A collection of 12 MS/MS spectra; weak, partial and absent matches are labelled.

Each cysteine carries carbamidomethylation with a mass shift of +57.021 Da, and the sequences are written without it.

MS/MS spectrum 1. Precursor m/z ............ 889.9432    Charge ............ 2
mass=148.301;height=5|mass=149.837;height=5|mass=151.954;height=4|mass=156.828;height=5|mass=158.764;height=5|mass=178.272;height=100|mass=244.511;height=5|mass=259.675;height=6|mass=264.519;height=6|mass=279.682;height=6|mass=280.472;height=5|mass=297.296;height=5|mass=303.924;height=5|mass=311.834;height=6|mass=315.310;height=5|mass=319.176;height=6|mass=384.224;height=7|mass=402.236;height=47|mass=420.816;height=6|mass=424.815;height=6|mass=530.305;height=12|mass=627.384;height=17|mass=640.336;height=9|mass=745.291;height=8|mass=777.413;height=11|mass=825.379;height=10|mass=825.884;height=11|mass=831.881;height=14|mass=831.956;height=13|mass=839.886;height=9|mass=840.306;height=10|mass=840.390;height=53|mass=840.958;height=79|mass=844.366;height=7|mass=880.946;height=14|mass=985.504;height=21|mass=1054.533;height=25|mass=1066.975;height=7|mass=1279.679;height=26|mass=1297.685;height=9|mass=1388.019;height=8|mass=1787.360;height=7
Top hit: none found

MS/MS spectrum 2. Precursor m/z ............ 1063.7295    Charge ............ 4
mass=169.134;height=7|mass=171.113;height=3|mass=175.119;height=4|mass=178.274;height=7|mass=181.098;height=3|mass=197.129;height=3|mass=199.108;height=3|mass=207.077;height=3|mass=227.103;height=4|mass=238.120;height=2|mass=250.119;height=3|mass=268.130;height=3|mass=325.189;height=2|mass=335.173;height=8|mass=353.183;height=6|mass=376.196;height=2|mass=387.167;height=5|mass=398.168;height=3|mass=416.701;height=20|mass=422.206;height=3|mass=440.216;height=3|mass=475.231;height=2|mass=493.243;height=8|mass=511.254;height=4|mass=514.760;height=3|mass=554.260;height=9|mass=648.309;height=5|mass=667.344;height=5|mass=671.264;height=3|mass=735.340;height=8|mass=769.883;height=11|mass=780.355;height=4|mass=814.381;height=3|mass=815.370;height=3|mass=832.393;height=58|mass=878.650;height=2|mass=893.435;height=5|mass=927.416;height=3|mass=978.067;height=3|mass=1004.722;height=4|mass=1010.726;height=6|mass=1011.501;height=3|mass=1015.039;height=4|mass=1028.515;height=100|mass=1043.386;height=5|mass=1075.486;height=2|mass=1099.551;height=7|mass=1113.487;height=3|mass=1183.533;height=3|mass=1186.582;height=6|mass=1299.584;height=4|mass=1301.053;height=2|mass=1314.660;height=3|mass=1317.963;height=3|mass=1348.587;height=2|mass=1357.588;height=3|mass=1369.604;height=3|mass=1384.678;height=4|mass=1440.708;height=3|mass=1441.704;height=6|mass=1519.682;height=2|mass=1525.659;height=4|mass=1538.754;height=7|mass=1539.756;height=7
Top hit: unidentified

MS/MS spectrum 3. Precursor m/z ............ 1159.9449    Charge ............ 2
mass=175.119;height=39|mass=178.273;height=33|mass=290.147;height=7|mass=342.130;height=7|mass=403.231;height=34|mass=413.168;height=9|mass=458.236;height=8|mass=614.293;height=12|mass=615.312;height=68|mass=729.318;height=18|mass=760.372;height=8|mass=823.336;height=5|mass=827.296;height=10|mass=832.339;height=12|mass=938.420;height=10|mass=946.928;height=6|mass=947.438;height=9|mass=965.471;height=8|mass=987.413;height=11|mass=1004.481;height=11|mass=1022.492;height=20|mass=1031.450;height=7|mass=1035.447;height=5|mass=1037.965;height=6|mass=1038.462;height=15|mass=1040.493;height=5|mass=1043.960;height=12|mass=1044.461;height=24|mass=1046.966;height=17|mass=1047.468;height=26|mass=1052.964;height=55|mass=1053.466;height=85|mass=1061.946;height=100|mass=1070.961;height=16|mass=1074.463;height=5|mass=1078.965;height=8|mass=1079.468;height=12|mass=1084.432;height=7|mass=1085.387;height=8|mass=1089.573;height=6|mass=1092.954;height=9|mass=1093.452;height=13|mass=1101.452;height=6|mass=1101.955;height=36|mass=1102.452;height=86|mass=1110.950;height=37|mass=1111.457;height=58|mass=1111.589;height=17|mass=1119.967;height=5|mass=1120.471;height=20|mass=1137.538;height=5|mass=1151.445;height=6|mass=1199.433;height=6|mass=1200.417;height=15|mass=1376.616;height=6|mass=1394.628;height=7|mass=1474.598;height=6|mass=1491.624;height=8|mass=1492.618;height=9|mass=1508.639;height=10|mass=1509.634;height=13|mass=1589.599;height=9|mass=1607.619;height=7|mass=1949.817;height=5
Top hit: TEARSS[Phospho]DEENGPPSS[Phospho]PDLDR
Est. probability: 55%
Also possible: TEARS[Phospho]SDEENGPPSS[Phospho]PDLDR 30%
Too few site-determining ions to place the modification firmly.
Annotation for the first candidate: 175.119 (y1); 290.147 (y2); 403.231 (y3); 458.236 (b4); 614.293 (b6-H3PO4); 615.312 (y5); 729.318 (b7-H3PO4); 827.296 (b7); 965.471 (y9-H3PO4); 987.413 (b9-H3PO4); 1022.492 (y10-H3PO4); 1085.387 (b9); 1101.452 (b10-H3PO4); 1102.452 (y10-H2O); 1110.950 (parent-H3PO4++); 1111.457 (parent-H3PO4++ isotope); 1120.471 (y10); 1151.445 (parent-NH3++); 1199.433 (b10); 1394.628 (y13-H3PO4); 1474.598 (y13-H2O); 1492.618 (y13); 1509.634 (y14-H3PO4); 1589.599 (y14-H2O); 1607.619 (y14)

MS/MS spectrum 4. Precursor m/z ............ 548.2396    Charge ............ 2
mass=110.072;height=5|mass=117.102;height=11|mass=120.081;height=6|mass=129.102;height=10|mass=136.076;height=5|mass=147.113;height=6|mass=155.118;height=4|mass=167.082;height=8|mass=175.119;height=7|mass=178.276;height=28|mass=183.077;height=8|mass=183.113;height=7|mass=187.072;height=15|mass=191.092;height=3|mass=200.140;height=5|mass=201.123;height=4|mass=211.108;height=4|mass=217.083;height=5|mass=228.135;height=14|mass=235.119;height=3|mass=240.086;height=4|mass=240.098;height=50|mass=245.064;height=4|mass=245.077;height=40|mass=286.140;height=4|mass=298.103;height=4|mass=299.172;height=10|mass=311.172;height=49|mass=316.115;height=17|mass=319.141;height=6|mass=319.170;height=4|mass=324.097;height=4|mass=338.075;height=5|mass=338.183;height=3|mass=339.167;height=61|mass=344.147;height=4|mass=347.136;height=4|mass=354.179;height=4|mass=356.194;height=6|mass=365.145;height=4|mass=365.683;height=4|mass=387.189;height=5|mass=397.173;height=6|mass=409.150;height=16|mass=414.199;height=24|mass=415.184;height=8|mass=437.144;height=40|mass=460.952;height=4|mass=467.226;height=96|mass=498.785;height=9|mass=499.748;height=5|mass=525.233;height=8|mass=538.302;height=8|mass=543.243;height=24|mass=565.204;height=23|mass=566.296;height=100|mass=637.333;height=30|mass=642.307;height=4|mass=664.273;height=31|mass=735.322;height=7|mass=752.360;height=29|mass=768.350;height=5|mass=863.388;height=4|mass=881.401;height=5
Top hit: no peptide assigned

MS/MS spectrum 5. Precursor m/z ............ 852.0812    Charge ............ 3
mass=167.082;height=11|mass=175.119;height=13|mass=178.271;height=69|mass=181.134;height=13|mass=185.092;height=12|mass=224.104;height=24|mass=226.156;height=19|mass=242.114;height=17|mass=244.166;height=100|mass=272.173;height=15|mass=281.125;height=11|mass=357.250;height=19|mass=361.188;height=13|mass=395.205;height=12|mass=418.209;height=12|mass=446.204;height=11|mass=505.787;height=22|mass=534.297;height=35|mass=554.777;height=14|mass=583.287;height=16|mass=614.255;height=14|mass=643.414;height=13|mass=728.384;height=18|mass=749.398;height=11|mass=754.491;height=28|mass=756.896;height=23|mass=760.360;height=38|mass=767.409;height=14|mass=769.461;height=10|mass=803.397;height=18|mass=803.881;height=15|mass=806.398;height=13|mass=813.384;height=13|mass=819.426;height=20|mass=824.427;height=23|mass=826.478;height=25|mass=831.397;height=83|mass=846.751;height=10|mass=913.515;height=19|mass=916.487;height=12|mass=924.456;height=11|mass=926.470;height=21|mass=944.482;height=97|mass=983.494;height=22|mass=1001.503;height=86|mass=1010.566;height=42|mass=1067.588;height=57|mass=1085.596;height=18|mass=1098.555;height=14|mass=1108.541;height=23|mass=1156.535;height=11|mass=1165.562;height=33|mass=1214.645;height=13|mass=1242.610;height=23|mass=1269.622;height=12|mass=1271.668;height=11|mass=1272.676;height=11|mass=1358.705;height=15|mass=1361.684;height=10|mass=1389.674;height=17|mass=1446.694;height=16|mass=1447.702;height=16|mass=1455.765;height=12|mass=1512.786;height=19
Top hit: KASGSGGGSAALGPSGFGPSGGS[Phospho]GTKLPK
Est. probability: 95%
Also possible: KASGSGGGSAALGPSGFGPSGGSGT[Phospho]KLPK 5%
Too few site-determining ions to place the modification firmly.
Annotation for the first candidate: 167.082 (internal PS-H2O); 185.092 (internal PS); 224.104 (internal GPS-H2O); 226.156 (y2-H2O); 242.114 (internal GPS); 244.166 (y2); 357.250 (y3); 446.204 (internal PSGFG); 505.787 (y11-H3PO4++); 534.297 (y12-H3PO4++); 554.777 (y11++); 583.287 (y12++); 643.414 (y6); 728.384 (y16-H3PO4++); 756.896 (y17-H3PO4++); 760.360 (b10); 769.461 (y8-H3PO4); 803.397 (a11); 813.384 (b11-H2O); 819.426 (parent-H3PO4+++); 826.478 (y9-H3PO4); 831.397 (b11); 913.515 (y10-H3PO4); 916.487 (a12); 924.456 (y9); 926.470 (b12-H2O); 944.482 (b12); 983.494 (b13-H2O); 1001.503 (b13); 1010.566 (y11-H3PO4); 1067.588 (y12-H3PO4); 1098.555 (b14); 1108.541 (y11); 1165.562 (y12); 1214.645 (y13-H3PO4); 1242.610 (b16); 1271.668 (y14-H3PO4); 1272.676 (y14-H3PO4 isotope); 1358.705 (y15-H3PO4); 1361.684 (a17); 1389.674 (b17); 1446.694 (b18); 1447.702 (b18 isotope); 1455.765 (y16-H3PO4); 1512.786 (y17-H3PO4)

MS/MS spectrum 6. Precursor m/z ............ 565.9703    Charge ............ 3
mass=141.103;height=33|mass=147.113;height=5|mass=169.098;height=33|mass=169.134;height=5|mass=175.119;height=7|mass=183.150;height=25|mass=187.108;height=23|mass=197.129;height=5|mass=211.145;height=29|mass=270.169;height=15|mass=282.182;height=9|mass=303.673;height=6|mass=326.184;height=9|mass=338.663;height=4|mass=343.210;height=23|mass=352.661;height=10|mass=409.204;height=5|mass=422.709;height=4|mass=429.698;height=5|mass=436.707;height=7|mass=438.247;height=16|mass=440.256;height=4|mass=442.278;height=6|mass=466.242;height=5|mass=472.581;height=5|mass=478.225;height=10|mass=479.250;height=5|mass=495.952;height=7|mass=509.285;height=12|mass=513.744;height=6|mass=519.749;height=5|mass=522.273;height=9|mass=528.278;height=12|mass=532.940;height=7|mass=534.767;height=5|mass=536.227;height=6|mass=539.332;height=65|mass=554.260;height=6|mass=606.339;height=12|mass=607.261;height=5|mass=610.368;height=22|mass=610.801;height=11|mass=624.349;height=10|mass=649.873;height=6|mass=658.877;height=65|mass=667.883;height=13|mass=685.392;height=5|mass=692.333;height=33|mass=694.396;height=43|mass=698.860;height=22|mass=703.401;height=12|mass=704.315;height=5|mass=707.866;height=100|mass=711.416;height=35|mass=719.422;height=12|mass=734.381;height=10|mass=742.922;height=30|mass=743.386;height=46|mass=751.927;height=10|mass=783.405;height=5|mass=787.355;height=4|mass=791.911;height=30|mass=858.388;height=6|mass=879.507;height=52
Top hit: LPAPTRT[Phospho]PATAPVPAR
Est. probability: 70%
Also possible: LPAPT[Phospho]RTPATAPVPAR 30%
Too few site-determining ions to place the modification firmly.
Annotation for the first candidate: 141.103 (internal PA-CO); 169.098 (internal PA); 169.134 (internal PV-CO); 175.119 (y1); 183.150 (a2); 197.129 (internal PV); 211.145 (b2); 270.169 (y5++); 282.182 (b3); 326.184 (y3-NH3); 343.210 (y3); 409.204 (b7++); 440.256 (y9++); 442.278 (y4); 528.278 (y15+++); 534.767 (b10-H2O++); 536.227 (internal PTRT[Phospho]); 539.332 (y5); 610.368 (y6); 658.877 (y13-H3PO4++); 694.396 (y7-NH3); 698.860 (y13-H2O++); 704.315 (internal PAPTRT[Phospho]); 707.866 (y13++); 711.416 (y7); 719.422 (b7-H3PO4); 734.381 (y14-H2O++); 742.922 (y15-H3PO4++); 743.386 (y14++); 791.911 (y15++); 879.507 (y9)

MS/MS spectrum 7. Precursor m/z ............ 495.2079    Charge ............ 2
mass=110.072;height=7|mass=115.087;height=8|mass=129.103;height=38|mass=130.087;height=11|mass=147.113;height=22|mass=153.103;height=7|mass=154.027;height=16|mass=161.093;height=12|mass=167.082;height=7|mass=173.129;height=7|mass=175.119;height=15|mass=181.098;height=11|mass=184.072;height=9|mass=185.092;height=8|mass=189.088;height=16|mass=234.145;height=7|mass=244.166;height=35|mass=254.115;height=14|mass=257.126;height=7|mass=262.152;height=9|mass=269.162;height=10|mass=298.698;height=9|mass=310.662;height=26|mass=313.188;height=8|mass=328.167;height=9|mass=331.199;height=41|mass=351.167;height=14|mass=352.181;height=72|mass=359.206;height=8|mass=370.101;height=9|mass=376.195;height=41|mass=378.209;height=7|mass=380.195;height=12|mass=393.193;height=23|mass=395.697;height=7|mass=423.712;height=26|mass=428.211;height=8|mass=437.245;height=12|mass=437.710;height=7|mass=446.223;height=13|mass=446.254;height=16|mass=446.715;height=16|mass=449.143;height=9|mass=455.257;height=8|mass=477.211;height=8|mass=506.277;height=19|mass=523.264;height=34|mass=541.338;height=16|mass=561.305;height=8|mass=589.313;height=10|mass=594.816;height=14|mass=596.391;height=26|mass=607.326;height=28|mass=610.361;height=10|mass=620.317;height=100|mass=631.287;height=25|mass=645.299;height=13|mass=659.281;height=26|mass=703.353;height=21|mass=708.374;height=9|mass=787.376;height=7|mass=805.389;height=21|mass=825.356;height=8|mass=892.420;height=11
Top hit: TST[Phospho]PFGSGR
Est. probability: 98%
Also possible: none close
Annotation: 161.093 (a2); 175.119 (y1); 189.088 (b2); 310.662 (y6++); 352.181 (y7-H3PO4++); 370.101 (b3); 376.195 (y4); 395.697 (y8-H3PO4++); 446.223 (parent-H3PO4++); 449.143 (b4-H2O); 523.264 (y5); 620.317 (y6); 703.353 (y7-H3PO4)

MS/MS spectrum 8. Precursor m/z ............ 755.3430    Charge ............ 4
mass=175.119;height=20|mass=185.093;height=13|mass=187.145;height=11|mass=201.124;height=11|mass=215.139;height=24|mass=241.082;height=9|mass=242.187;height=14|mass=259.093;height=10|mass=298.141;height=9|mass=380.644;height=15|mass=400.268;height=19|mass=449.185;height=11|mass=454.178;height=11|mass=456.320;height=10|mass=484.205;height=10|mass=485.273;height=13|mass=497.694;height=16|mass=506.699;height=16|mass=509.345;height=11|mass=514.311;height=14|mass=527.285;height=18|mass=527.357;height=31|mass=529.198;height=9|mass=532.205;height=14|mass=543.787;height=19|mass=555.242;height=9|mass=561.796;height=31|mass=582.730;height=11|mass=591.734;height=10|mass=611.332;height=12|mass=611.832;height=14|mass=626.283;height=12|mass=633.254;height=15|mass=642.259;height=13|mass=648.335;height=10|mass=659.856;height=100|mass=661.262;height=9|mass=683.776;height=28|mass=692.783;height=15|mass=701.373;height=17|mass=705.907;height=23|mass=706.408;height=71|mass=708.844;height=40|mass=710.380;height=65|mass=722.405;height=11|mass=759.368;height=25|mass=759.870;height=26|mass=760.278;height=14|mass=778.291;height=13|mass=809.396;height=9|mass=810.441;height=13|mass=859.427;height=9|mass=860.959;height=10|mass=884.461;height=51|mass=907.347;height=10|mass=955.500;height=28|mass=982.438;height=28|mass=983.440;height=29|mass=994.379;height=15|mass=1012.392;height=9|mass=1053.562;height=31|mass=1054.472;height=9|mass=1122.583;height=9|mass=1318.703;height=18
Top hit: RHS[Phospho]SETFSSTTTVTPVS[Phospho]PSFAHNPKR
Est. probability: 55%
Also possible: RHSS[Phospho]ETFSSTTTVTPVS[Phospho]PSFAHNPKR 40%
Too few site-determining ions to place the modification firmly.
Annotation for the first candidate: 175.119 (y1); 185.093 (internal PS); 201.124 (internal TV); 380.644 (b6-H2O++); 400.268 (y3); 454.178 (b7-H2O++); 497.694 (b8-H2O++); 506.699 (b8++); 514.311 (y4); 527.285 (y9++); 561.796 (y10-H3PO4++); 591.734 (b10-H2O++); 611.332 (y11-H3PO4++); 611.832 (y11-H3PO4++ isotope); 642.259 (b11-H2O++); 659.856 (y12-H3PO4++); 692.783 (b12-H2O++); 708.844 (y12++); 710.380 (y13-H3PO4++); 722.405 (y6); 759.368 (y13++); 759.870 (y13++ isotope); 760.278 (b6-H2O); 778.291 (b6); 810.441 (y15-H3PO4++); 859.427 (y15++); 860.959 (y16-H3PO4++); 907.347 (b7-H2O); 994.379 (b8-H2O); 1012.392 (b8); 1053.562 (y9); 1122.583 (y10-H3PO4); 1318.703 (y12-H3PO4)

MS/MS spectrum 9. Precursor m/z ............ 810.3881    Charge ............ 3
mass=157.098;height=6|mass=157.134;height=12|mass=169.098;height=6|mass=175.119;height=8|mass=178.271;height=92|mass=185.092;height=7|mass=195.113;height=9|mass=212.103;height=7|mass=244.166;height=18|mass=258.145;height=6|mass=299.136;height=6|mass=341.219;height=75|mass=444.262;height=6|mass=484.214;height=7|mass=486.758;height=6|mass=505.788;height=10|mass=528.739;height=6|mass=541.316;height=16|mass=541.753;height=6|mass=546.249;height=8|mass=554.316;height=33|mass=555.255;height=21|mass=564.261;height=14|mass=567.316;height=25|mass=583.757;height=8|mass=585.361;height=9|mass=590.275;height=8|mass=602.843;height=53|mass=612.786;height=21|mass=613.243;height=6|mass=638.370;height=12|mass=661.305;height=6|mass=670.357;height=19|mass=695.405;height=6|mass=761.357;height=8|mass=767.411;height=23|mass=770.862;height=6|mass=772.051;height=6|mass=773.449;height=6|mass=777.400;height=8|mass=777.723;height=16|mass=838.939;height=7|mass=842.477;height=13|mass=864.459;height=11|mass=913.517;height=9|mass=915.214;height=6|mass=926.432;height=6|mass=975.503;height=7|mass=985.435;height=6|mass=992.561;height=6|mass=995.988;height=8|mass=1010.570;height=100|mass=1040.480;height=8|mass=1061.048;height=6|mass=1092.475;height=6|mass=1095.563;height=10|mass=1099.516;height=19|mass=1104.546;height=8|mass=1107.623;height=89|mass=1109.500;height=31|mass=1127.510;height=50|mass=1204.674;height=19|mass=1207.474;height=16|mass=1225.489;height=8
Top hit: AAS[Phospho]SDQLRDNSPPPAFKPEPPK
Est. probability: 65%
Also possible: AASS[Phospho]DQLRDNSPPPAFKPEPPK 35%
Too few site-determining ions to place the modification firmly.
Annotation for the first candidate: 157.098 (internal SP-CO); 169.098 (internal PA); 185.092 (internal SP); 195.113 (internal PP); 212.103 (b3-H3PO4); 244.166 (y2); 299.136 (b4-H3PO4); 341.219 (y3); 444.262 (internal PAFK); 505.788 (y9++); 541.316 (internal PPAFK); 554.316 (y10++); 564.261 (b11-H3PO4++); 567.316 (y5); 602.843 (y11++); 612.786 (b12-H3PO4++); 613.243 (b11++); 638.370 (internal PPPAFK); 661.305 (b13-H3PO4++); 670.357 (internal PAFKPE); 695.405 (y6); 777.723 (parent-H3PO4+++); 838.939 (y15++); 842.477 (y7); 913.517 (y8); 926.432 (b9-H3PO4); 992.561 (y9-H2O); 995.988 (b19-H3PO4++); 1010.570 (y9); 1040.480 (b10-H3PO4); 1107.623 (y10); 1127.510 (b11-H3PO4); 1204.674 (y11); 1207.474 (b11-H2O); 1225.489 (b11)

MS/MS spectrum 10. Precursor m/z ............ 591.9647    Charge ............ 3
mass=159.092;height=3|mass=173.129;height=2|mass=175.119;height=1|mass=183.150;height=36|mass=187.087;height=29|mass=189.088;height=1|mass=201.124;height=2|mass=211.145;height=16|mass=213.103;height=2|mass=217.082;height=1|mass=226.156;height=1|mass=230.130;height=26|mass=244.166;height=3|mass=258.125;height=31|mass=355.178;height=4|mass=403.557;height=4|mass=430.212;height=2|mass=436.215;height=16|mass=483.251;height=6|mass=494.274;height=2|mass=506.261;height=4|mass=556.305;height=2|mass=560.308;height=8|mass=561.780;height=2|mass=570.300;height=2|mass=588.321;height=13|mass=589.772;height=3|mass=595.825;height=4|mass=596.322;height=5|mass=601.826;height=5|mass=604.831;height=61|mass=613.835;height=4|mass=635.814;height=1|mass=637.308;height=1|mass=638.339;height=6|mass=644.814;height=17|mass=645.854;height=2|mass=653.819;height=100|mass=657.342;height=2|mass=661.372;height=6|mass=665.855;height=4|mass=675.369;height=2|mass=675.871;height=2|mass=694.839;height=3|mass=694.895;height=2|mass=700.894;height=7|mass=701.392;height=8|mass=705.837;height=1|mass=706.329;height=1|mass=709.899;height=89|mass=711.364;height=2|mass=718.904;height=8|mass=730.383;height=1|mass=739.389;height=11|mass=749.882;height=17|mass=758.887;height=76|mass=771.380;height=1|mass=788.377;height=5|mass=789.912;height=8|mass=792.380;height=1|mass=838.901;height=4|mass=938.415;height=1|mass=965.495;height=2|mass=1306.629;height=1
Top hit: AWPLPSSSRPQRS[Phospho]PK
Est. probability: 98%
Also possible: none close
Annotation: 159.092 (Imm-W); 183.150 (internal PL-CO); 211.145 (internal PL); 226.156 (y2-H2O); 230.130 (a2); 244.166 (y2); 258.125 (b2); 355.178 (b3); 483.251 (b9-NH3++); 494.274 (internal WPLP); 506.261 (y13+++); 556.305 (y10-H3PO4++); 561.780 (y9++); 604.831 (y11-H3PO4++); 644.814 (y11-H2O++); 653.819 (y11++); 661.372 (y12-H3PO4++); 709.899 (y13-H3PO4++); 749.882 (y13-H2O++); 758.887 (y13++); 792.380 (y6); 965.495 (b9-NH3); 1306.629 (y11)

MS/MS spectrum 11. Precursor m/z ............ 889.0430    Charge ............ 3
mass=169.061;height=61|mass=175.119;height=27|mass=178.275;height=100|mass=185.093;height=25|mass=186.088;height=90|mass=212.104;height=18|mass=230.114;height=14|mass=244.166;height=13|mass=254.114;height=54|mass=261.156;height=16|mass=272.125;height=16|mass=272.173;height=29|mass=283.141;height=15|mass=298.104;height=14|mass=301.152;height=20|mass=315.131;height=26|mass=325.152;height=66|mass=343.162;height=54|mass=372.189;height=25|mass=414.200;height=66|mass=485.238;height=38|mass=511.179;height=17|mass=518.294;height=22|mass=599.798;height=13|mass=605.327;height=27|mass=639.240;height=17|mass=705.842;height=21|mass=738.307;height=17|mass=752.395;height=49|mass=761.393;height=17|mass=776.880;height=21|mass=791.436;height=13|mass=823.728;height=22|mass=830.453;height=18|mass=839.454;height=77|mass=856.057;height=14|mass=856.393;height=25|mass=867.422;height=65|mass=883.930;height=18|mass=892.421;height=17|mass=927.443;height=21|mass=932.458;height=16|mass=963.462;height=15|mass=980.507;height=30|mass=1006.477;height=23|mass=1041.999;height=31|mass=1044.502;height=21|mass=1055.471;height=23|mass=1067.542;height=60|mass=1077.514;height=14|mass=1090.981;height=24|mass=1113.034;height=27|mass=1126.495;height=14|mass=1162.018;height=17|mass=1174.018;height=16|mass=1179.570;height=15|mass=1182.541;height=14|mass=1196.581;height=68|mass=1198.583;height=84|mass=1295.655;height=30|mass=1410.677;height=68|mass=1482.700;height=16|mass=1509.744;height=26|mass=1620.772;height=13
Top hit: GQESS[Phospho]SDQEQVDVESIDFSKENK
Est. probability: 35%
Also possible: GQESSS[Phospho]DQEQVDVESIDFSKENK 35%; GQES[Phospho]SSDQEQVDVESIDFSKENK 25%
Too few site-determining ions to place the modification firmly.
Annotation for the first candidate: 169.061 (b2-NH3); 186.088 (b2); 261.156 (y2); 298.104 (b3-NH3); 315.131 (b3); 343.162 (internal QVD); 372.189 (y3-H2O); 485.238 (internal QEQV); 518.294 (y4); 605.327 (y5); 705.842 (y12++); 752.395 (y6); 856.393 (parent-H3PO4+++); 867.422 (y7); 883.930 (y15++); 980.507 (y8); 1067.542 (y9); 1196.581 (y10); 1295.655 (y11); 1410.677 (y12); 1509.744 (y13); 1620.772 (y14-NH3)

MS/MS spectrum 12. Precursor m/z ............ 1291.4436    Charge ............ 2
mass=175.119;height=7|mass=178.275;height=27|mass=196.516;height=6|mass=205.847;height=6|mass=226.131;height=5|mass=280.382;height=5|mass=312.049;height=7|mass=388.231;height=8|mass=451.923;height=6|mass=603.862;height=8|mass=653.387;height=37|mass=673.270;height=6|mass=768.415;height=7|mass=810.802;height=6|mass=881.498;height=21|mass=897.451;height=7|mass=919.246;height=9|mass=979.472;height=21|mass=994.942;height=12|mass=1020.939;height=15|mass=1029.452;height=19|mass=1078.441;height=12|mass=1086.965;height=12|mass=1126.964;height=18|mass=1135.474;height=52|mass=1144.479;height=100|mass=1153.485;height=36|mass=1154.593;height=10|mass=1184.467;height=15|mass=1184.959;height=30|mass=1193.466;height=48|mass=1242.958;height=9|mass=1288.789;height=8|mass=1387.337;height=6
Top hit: none found

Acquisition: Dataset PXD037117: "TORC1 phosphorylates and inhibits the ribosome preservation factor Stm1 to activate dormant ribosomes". The study covers Saccharomyces cerevisiae and Homo sapiens. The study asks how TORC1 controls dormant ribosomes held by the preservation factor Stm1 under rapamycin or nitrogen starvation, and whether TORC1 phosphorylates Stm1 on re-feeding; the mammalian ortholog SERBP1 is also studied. Acquisition was done on Orbitrap Fusion Lumos.